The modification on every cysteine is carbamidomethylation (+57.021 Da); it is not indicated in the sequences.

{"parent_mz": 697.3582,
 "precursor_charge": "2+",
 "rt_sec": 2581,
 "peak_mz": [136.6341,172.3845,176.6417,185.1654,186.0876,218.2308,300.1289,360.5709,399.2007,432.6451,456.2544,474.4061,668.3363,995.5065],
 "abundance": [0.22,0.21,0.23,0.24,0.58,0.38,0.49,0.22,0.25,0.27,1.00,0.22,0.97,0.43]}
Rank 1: NANVLVDPDSPPR
Certainty: 90%
Bonds covered: 5 of 12; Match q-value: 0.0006; Species: Aspergillus fumigatus; Order not fixed by the main ion series: N1-A2, L5-D7, P8-D9, S10-R13
Annotation: {"186.0876": "b2", "300.1289": "b3", "399.2007": "b4", "456.2544": "y4", "668.3363": "y6", "995.5065": "y9"}

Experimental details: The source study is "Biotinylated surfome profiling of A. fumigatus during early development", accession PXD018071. The sample derives from Aspergillus fumigatus CEA10. Experimental condition: strain: CEA10; extract: SDS buffer extract. Digestion of the proteins employed trypsin. Mass spectrometer: Q Exactive HF.